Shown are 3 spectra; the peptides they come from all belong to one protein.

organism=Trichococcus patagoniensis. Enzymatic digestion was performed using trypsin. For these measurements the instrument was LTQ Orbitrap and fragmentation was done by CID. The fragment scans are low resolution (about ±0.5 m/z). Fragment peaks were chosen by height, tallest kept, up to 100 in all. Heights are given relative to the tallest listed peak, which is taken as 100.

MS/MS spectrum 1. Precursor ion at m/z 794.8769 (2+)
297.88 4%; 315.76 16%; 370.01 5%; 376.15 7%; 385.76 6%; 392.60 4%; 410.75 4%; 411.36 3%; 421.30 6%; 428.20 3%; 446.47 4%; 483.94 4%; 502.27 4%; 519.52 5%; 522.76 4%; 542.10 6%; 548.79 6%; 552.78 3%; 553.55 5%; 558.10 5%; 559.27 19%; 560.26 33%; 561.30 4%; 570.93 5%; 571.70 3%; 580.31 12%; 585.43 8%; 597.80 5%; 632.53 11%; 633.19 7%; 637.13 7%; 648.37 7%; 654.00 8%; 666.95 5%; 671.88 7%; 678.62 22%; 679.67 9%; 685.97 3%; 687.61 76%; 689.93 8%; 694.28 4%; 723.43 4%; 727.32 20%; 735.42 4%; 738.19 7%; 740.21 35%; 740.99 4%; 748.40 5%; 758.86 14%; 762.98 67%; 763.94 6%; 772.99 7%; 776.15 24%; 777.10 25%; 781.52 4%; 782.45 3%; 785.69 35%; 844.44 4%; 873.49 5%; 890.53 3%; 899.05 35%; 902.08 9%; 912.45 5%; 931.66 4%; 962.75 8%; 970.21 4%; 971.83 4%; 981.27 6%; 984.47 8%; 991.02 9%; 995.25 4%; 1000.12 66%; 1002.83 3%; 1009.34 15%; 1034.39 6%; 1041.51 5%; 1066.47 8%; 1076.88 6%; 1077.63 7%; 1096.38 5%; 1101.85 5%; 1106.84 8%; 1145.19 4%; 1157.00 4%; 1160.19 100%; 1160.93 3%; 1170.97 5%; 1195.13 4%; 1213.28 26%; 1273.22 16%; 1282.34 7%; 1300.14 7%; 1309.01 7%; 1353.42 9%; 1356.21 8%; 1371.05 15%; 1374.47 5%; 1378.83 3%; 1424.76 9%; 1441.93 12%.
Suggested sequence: TITLC(cam)TGDM(ox)GFSAAK (confident)
Fragment ions: 1160.19: y11+, 687.61: y13++, 1000.12: y10+, 785.69: p-H2O++, 899.05: y9+, 1213.28: b11+, 678.62: y13-H2O++, 727.32: y7+, 1273.22: y12+, 315.76: b3+, 1009.34: b9+, 580.31: y6+ or y11++, 1353.42: b13-H2O+, 991.02: b9-H2O+, 376.15: y4+, 1282.34: b12-H2O+, 1374.47: y13+, 297.88: b3-H2O+

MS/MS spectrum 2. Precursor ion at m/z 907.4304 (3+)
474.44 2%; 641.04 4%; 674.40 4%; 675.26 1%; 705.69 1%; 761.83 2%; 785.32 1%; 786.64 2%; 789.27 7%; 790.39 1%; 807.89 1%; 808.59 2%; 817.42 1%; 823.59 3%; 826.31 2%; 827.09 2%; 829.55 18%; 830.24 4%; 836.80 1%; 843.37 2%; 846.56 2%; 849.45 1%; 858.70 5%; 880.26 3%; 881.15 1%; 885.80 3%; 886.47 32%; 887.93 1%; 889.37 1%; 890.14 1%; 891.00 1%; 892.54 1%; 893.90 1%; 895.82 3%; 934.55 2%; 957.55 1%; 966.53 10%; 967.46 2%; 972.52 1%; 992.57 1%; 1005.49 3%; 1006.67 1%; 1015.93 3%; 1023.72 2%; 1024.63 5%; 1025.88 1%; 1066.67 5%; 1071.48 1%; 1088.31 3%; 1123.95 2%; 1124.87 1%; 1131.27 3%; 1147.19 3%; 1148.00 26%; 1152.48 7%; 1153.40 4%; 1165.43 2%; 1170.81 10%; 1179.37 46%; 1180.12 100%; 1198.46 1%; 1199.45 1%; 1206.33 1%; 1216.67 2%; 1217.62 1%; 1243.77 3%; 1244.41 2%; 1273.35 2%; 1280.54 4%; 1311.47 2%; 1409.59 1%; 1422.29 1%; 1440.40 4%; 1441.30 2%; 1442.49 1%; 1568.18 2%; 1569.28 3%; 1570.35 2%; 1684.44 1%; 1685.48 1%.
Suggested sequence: FSKPETSYEELEKM(ox)TDDAESVLR (confident)
Fragment ions: 1179.37: y20++, 886.47: y8-H2O+, 829.55: y21+++, 1170.81: y20-H2O++ or y20-NH3++, 966.53: b16++, 1152.48: y10+, 789.27: y7+, 1066.67: y18++, 1440.40: b12+, 641.04: y11++, 1153.40: y10+ isotope, 674.40: y6+, 1280.54: y11+, 1015.93: y17++, 1131.27: y19++, 1005.49: y9+, 1243.77: y21++, 1441.30: b12+ isotope, 1123.95: b19++, 675.26: y6+ isotope, 790.39: y7+ isotope, 1006.67: y9+ isotope

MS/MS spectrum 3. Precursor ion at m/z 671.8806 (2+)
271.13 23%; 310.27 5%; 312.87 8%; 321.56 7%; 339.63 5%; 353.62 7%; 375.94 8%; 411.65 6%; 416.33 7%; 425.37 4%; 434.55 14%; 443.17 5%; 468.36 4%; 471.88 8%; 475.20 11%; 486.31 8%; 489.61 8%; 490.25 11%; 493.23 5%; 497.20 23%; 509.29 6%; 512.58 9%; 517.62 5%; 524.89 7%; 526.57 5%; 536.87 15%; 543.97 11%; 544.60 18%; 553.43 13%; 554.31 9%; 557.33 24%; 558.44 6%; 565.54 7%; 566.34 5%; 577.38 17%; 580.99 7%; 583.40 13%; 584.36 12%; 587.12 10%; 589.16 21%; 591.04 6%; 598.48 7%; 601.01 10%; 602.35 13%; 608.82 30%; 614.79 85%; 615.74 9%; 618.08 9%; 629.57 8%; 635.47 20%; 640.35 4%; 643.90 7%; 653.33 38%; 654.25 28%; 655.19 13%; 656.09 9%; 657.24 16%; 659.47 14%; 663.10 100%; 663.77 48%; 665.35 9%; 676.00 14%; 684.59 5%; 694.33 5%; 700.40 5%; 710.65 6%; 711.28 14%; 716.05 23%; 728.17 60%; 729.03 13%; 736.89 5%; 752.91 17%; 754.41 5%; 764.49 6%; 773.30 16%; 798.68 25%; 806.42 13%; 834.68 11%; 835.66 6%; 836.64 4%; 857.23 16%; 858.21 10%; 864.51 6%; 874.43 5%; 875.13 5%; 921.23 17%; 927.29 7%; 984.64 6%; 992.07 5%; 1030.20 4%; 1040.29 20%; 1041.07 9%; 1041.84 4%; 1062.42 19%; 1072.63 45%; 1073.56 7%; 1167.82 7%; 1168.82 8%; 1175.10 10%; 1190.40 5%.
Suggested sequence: NGVSQEIAQLKR (confident)
Fragment ions: 663.10: p-H2O++, 614.79: y11++, 728.17: y6+ or b7+, 663.77: p-NH3++, 1072.63: y9+, 271.13: b3+, 1040.29: b10+, 857.23: y7+, 536.87: y9++, 711.28: y6-NH3+ or b7-NH3+, 543.97: y4+, 858.21: y7+ isotope, 1073.56: y9+ isotope, 927.29: b9+

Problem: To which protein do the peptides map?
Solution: Serine--tRNA ligase (serS, A0A2T5IIC9).

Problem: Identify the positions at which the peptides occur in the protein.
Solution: NGVSQEIAQLKR (53-64), FSKPETSYEELEKMTDDAESVLR (290-312), TITLCTGDMGFSAAK (320-334).

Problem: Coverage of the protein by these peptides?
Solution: In residues: 50 of 433, or 12%.